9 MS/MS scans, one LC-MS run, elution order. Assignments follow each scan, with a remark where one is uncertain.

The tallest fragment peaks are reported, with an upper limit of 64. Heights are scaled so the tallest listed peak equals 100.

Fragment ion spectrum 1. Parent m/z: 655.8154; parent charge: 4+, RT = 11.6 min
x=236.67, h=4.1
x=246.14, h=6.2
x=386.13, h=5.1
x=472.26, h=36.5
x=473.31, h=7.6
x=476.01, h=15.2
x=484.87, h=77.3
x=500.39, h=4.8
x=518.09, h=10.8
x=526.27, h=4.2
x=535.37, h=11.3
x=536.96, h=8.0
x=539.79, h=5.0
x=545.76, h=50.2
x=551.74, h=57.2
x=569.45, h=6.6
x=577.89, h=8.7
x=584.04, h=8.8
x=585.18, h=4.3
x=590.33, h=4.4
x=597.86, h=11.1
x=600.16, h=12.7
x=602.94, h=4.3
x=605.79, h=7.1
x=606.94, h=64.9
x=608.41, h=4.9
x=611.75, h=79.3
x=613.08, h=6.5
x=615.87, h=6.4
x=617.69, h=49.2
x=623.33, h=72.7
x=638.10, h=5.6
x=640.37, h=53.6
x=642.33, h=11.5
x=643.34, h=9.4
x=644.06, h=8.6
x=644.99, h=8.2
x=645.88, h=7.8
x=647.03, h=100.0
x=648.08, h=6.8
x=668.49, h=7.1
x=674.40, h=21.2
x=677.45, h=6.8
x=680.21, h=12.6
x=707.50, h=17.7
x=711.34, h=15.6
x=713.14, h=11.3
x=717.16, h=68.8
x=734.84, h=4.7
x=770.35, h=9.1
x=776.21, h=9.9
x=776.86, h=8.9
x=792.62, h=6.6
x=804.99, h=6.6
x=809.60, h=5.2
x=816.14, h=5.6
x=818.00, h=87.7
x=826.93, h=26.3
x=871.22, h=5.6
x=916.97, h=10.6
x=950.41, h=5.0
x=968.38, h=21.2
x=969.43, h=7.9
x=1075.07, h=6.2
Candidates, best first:
* [+229.1629]-SS[+79.9663]PVNNHHSPGQTPTLGQPEAR (confidence 0.50)
* [+229.1629]-SSPVNNHHS[+79.9663]PGQTPTLGQPEAR (confidence 0.25)
* [+229.1629]-SSPVNNHHSPGQT[+79.9663]PTLGQPEAR (confidence 0.20)
* [+229.1629]-S[+79.9663]SPVNNHHSPGQTPTLGQPEAR (confidence 0.05)
Assignments (top candidate): y4²⁺ at 236.67, y2 at 246.14, b2-H3PO4 at 386.13, y4 at 472.26, y4 13C at 473.31, y9²⁺ at 484.87, b12³⁺ at 518.09, y10²⁺ at 535.37, b13³⁺ at 551.74, b14³⁺ at 584.04, y5 at 600.16, b15³⁺ at 617.69, b17³⁺ at 674.40, b4 at 680.21, y20³⁺ at 713.14, b18³⁺ at 717.16, y7 at 770.35, b12²⁺ or b5-H2O at 776.21, b13-H2O²⁺ at 818.00, b13²⁺ at 826.93, y8 at 871.22, b15-H2O²⁺ at 916.97, y9-H2O at 950.41, y9 at 968.38, y9 13C at 969.43

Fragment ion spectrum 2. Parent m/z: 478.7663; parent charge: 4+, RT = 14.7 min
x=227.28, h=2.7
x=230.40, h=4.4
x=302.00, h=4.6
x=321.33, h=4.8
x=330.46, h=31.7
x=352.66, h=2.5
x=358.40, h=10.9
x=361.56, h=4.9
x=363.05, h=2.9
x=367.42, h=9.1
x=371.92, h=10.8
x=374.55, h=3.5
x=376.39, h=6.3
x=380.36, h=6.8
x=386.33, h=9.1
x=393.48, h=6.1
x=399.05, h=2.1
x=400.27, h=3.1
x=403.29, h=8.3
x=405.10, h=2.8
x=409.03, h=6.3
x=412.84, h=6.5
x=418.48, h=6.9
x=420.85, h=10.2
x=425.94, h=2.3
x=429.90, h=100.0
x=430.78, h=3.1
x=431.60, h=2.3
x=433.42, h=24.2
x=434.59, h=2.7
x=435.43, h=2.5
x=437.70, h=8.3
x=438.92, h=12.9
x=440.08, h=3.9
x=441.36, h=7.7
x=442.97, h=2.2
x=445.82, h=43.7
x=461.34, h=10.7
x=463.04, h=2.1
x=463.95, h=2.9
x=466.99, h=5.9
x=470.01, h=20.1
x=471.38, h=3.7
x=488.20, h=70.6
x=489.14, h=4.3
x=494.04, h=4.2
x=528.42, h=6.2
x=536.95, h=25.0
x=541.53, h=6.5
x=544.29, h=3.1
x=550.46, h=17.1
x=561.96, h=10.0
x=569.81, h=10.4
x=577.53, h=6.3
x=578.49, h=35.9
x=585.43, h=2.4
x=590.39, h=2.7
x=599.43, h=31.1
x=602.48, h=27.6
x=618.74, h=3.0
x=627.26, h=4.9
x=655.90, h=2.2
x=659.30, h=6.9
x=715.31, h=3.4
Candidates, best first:
* [+229.1629]-GSNNLK[+229.1629]T[+79.9663]PEGK[+229.1629] (confidence 0.99)
PTMs: a TMT 6/10/11-plex tag on the N-terminus, a TMT 6/10/11-plex tag on K6, phosphorylation on T7 and a TMT 6/10/11-plex tag on K11 | Calculated mass: 1911.0435 Da | Protein: Elongin-A (ELOA, Q14241) | Organism: Homo sapiens
Assignments: y4²⁺ at 330.46, b5²⁺ at 358.40, y5-H3PO4²⁺ at 371.92, y5²⁺ at 420.85, y2 at 433.42, y2 13C at 434.59, y7³⁺ at 437.70, b3 at 488.20, b3 13C at 489.14, b6²⁺ at 536.95, y6-H3PO4²⁺ at 550.46, b7-H3PO4²⁺ at 578.49, y6²⁺ at 599.43, y4 at 659.30, b5 at 715.31

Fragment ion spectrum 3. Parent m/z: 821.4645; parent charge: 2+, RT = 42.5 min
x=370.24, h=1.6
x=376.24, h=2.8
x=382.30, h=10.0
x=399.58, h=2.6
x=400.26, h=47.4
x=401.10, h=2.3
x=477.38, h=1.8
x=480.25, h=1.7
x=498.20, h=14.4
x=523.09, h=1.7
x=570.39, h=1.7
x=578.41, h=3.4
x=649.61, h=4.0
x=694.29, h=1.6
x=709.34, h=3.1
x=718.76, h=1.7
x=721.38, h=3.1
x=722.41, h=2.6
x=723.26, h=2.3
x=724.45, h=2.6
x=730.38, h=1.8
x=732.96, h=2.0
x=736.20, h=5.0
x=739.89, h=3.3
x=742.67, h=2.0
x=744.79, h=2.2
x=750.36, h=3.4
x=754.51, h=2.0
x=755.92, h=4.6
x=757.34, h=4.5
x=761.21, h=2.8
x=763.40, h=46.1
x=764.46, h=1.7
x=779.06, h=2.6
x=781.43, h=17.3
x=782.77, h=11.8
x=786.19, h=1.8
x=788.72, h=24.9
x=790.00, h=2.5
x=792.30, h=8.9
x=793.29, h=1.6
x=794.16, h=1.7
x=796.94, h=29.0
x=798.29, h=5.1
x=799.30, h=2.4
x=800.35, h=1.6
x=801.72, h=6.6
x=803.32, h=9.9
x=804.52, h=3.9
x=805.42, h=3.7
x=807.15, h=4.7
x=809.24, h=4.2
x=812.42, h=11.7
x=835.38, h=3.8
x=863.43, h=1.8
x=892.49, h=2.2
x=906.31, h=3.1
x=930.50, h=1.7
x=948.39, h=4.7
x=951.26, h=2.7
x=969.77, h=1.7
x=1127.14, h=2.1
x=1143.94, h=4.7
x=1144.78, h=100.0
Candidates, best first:
* [+229.1629]-S[+79.9663]TPVIVSATTK[+229.1629] (confidence 0.55)
* [+229.1629]-ST[+79.9663]PVIVSATTK[+229.1629] (confidence 0.40)
Protein: A-kinase anchor protein 12 (AKAP12, Q02952) | Organism: Homo sapiens
Assignments (top candidate): y1 at 376.24, b2-H3PO4 at 400.26, b2-H3PO4 13C at 401.10, b2 at 498.20, y3 at 578.41, b5-H3PO4 at 709.34, y5 at 736.20, b5 at 807.15, precursor-H2O²⁺ at 812.42, y6 at 835.38, b6 at 906.31, y7 at 948.39, y9 at 1144.78

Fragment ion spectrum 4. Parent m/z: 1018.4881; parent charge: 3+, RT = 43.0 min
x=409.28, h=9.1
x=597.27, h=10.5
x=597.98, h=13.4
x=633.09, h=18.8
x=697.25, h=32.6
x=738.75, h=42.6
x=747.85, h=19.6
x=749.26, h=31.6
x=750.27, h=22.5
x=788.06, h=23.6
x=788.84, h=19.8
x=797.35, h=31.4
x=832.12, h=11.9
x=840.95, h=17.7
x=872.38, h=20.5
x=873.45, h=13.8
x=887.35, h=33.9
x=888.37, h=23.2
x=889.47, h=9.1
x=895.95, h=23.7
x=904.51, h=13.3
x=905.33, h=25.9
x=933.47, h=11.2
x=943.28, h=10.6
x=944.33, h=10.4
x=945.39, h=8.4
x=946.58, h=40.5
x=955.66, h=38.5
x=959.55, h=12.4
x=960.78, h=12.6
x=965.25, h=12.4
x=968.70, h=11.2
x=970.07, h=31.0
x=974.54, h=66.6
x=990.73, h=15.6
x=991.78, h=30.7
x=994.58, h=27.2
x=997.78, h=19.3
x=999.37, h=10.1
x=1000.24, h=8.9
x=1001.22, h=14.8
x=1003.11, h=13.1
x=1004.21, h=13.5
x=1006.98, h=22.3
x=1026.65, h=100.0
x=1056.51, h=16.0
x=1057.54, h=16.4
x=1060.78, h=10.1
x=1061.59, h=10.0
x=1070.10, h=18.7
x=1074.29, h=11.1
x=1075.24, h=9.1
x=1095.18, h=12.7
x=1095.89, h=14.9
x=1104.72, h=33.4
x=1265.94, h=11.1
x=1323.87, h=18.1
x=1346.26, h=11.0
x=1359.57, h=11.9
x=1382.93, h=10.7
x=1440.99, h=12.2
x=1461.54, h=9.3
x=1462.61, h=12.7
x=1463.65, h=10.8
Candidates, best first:
* [+229.1629]-NQTALDALHAQTVSQTAASS[+79.9663]PQDAYR (confidence 0.80)
* [+229.1629]-NQTALDALHAQTVSQTAAS[+79.9663]SPQDAYR (confidence 0.15)
Protein: Histone-lysine N-methyltransferase, H3 lysine-79 specific (DOT1L, Q8TEK3) | Organism: Homo sapiens
Assignments (top candidate): y3 at 409.28, b9²⁺ at 597.27, b10²⁺ at 633.09, b11²⁺ at 697.25, y6 at 749.26, b13-H2O²⁺ at 788.06, b13²⁺ at 797.35, b14²⁺ at 840.95, b6 at 872.38, b6 13C at 873.45, b15²⁺ at 904.51, y8-H3PO4 at 905.33, b17²⁺ or y18-H2O²⁺ at 990.73, y18²⁺ at 999.37, y19-H3PO4²⁺ at 1006.98, b19-H2O²⁺ at 1060.78, y9 at 1074.29, y9 13C at 1075.24, b22²⁺ at 1265.94, y13 at 1461.54, y14-H3PO4 at 1462.61, y14-H3PO4 13C at 1463.65

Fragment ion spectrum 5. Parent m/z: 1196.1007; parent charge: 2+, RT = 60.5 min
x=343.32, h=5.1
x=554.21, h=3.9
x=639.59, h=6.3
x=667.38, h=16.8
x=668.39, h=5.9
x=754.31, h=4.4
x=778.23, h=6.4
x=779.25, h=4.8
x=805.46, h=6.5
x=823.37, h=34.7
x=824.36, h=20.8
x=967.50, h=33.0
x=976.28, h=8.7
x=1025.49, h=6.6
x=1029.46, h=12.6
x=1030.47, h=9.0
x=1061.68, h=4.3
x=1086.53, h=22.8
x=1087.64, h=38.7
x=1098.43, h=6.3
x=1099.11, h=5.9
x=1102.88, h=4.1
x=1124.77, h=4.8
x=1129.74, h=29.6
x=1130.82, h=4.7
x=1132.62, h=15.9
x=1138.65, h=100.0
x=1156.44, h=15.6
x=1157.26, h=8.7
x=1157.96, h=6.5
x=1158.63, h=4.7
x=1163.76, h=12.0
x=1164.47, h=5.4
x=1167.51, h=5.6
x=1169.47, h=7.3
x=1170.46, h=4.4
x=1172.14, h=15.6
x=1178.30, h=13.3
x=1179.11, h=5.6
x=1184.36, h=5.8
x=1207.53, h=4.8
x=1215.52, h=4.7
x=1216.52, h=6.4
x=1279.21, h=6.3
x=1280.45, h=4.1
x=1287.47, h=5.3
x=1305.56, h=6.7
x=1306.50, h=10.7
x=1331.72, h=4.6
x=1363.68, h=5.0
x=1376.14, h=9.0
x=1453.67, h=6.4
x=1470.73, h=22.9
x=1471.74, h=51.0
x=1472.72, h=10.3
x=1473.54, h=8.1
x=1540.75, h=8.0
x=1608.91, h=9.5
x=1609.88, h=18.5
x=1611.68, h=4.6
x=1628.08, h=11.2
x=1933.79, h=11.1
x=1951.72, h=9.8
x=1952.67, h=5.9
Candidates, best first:
* [+229.1629]-LPNLSS[+79.9663]PSAEGPPGPPSGPAPR (confidence 0.85)
* [+229.1629]-LPNLS[+79.9663]SPSAEGPPGPPSGPAPR (confidence 0.15)
PTMs: a TMT 6/10/11-plex tag on the N-terminus and phosphorylation on S6 | Calculated mass: 2390.1834 Da | Protein: Target of Myb1 membrane trafficking protein (TOM1, O60784) | Organism: Homo sapiens
Assignments (top candidate): b3 at 554.21, b4 at 667.38, b4 13C at 668.39, b5 at 754.31, y8 at 778.23, b6-H3PO4 at 823.37, b6-H3PO4 13C at 824.36, y20-H2O²⁺ at 967.50, y20²⁺ or y21-H3PO4²⁺ at 976.28, y11 at 1029.46, y11 13C at 1030.47, y12 at 1086.53, b8-H2O at 1087.64, b9-H2O at 1158.63, b10-H3PO4 at 1207.53, y13 at 1215.52, b10-H2O at 1287.47, b10 at 1305.56, y16-NH3 at 1453.67, y16 at 1470.73, y20-H2O or b18-H2O at 1933.79, y20 at 1951.72, y20 13C at 1952.67

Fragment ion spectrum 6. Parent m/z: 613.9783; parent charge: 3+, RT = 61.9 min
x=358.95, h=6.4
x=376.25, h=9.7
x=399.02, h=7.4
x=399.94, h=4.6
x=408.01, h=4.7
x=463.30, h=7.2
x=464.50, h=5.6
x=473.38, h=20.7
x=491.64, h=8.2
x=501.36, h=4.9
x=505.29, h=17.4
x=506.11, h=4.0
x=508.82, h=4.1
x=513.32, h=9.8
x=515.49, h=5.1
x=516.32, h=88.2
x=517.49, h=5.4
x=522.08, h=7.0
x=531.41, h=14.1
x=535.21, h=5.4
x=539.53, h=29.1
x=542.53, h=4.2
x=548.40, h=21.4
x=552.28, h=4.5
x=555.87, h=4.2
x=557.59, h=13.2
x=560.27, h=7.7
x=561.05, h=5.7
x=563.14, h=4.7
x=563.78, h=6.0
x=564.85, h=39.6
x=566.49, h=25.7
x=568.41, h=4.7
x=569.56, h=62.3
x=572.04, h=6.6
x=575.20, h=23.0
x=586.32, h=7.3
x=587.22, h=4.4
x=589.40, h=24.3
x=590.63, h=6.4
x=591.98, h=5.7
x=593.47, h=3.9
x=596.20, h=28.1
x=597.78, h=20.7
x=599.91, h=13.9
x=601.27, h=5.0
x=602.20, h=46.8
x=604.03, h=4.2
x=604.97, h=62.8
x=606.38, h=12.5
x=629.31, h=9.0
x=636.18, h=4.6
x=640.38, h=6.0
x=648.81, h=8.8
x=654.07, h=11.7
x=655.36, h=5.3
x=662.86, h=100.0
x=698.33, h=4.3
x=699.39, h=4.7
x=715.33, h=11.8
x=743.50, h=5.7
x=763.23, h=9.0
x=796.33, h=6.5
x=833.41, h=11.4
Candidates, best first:
* [+229.1629]-TISPST[+79.9663]SNNIPLMR (confidence 0.35)
* [+229.1629]-TISPSTS[+79.9663]NNIPLMR (confidence 0.25)
* [+229.1629]-TIS[+79.9663]PSTSNNIPLMR (confidence 0.25)
* [+229.1629]-TISPS[+79.9663]TSNNIPLMR (confidence 0.10)
Assignments (top candidate): b3-H2O at 513.32, y4 at 516.32, y4 13C at 517.49, b3 at 531.41, b9-H3PO4²⁺ or y10-H3PO4²⁺ at 557.59, b9²⁺ or y11-H3PO4²⁺ at 606.38, y5 at 629.31, b10²⁺ at 662.86, b5 at 715.33, y6 at 743.50, b13²⁺ at 833.41

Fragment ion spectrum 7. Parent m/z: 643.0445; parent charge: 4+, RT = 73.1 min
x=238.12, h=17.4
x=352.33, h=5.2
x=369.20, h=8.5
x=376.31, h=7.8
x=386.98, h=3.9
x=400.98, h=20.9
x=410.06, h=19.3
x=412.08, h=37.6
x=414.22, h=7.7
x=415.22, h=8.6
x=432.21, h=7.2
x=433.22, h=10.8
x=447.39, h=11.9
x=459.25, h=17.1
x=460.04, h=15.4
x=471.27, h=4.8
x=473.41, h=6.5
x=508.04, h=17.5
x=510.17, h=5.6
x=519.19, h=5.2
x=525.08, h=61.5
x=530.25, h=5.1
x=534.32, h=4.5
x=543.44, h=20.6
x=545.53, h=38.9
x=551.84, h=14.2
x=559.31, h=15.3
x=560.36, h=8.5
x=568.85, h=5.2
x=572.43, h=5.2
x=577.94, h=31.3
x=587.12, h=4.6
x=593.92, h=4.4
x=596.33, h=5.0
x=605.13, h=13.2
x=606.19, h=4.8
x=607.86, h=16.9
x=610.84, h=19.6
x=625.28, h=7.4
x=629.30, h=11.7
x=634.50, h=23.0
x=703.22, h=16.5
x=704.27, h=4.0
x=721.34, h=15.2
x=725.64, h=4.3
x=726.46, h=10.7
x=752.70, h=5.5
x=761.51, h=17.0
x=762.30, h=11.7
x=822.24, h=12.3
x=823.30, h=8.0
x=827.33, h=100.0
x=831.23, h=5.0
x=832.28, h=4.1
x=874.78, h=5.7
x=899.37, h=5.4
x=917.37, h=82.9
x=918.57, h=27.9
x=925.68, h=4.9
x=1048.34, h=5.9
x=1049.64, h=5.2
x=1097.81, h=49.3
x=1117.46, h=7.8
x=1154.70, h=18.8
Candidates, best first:
* [+229.1629]-SAMDSPVPASMFAPEPSS[+79.9663]PGAAR (confidence 0.80)
* [+229.1629]-SAMDSPVPASMFAPEPS[+79.9663]SPGAAR (confidence 0.10)
Protein: GTP-binding protein 1 (GTPBP1, O00178) | Organism: Homo sapiens
Assignments (top candidate): y8²⁺ at 412.08, b7²⁺ at 459.25, y5 at 471.27, b3 at 519.19, y10²⁺ at 525.08, b9²⁺ at 543.44, b5-H2O at 703.22, b5-H2O 13C at 704.27, b5 at 721.34, b13²⁺ at 761.51, y8 at 822.24, y8 13C at 823.30, y16²⁺ or y17-H3PO4²⁺ at 827.33, b7-H2O at 899.37, b7 at 917.37, y10 at 1048.34, b19-H3PO4²⁺ at 1049.64

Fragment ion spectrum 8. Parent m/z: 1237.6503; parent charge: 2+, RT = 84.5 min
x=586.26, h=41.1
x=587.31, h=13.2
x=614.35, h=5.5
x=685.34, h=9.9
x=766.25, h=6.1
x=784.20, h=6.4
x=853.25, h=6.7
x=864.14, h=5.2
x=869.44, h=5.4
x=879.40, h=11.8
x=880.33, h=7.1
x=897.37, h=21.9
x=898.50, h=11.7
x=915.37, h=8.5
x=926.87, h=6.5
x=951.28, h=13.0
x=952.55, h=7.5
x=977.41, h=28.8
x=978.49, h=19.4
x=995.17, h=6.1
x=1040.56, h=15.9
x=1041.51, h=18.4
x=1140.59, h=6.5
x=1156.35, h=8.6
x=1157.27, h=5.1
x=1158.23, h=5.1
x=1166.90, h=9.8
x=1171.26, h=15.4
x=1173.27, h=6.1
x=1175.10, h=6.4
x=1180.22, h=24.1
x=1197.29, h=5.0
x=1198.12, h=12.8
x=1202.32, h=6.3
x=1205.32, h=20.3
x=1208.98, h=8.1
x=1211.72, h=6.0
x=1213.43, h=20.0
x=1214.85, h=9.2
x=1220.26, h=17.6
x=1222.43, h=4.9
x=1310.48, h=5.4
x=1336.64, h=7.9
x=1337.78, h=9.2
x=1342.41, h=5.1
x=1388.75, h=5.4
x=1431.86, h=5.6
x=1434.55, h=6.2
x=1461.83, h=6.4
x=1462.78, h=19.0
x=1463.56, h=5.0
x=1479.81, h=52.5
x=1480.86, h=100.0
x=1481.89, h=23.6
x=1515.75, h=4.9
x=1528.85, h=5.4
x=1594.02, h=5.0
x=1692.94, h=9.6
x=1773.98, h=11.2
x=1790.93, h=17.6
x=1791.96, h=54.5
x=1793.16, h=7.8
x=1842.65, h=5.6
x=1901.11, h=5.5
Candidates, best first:
* [+229.1629]-ESAS[+79.9663]PTIPNLDLLEAHTK[+229.1629] (confidence 0.85)
* anything else (confidence 0.15)
PTMs: a TMT 6/10/11-plex tag on the N-terminus, phosphorylation on S4 and a TMT 6/10/11-plex tag on K18 | Calculated mass: 2473.2871 Da | Protein: Lysine-specific demethylase PHF2 (PHF2, O75151) | Organism: Homo sapiens
Assignments: b4-H3PO4 at 586.26, b4-H3PO4 13C at 587.31, y3 at 614.35, y4 at 685.34, b6-H3PO4 at 784.20, b6-H2O at 864.14, b7-H3PO4 at 897.37, b7-H3PO4 13C at 898.50, b7-H2O at 977.41, b7-H2O 13C at 978.49, y7 at 1040.56, b11-H3PO4 at 1336.64, b11 at 1434.55, y11-H2O at 1461.83, y11-NH3 at 1462.78, y11 at 1479.81, y14-NH3 at 1773.98, y14 at 1790.93

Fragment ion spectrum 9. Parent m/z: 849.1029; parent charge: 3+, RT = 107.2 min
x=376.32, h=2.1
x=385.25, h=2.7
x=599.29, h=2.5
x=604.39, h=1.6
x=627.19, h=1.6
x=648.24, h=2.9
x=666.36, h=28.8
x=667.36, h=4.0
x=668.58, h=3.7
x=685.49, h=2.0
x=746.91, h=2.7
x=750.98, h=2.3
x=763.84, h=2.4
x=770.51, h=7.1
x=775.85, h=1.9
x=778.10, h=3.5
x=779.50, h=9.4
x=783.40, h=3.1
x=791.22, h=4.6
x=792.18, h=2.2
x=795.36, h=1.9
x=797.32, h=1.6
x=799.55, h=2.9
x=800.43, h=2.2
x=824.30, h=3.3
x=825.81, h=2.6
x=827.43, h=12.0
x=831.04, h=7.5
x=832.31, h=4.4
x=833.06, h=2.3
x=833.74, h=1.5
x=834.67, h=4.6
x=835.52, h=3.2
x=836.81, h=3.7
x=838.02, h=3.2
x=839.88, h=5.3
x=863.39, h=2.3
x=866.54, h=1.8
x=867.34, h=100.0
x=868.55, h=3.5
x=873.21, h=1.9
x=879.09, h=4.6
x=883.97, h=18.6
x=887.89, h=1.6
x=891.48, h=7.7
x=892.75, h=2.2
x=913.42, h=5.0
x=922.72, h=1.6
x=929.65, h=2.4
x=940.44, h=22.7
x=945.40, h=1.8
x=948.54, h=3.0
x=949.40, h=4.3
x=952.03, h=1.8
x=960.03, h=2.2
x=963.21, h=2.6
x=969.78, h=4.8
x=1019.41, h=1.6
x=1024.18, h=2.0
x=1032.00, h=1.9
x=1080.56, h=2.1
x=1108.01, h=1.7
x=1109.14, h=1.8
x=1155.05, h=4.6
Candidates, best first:
* [+229.1629]-VAAQSPPS[+79.9663]PAS[+79.9663]AEALLPALPLR (confidence 0.50)
* [+229.1629]-VAAQS[+79.9663]PPS[+79.9663]PASAEALLPALPLR (confidence 0.25)
* [+229.1629]-VAAQS[+79.9663]PPSPAS[+79.9663]AEALLPALPLR (confidence 0.25)
Protein: Centrosomal protein of 170 kDa protein B (CEP170B, Q9Y4F5) | Organism: Homo sapiens
Assignments (top candidate): y3 at 385.25, b4 at 599.29, y6 at 666.36, y6 13C at 667.36, y7 at 779.50, b6 at 783.40, b14²⁺ at 827.43, y16-H3PO4²⁺ at 833.06, b15²⁺ at 883.97, b16-H3PO4²⁺ at 891.48, y8 at 892.75, b16²⁺ or b17-H3PO4²⁺ at 940.44

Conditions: Sampled organism(s): Homo sapiens. Sample details: strain: HEK293T; material: cells; extract: phosphopeptide enrichment (Fe-NTA); fraction: 6. Cleaved with trypsin. The instrument was Orbitrap Fusion Lumos, and the fragmentation method was CID. The fragment scans are low resolution (about ±0.5 m/z).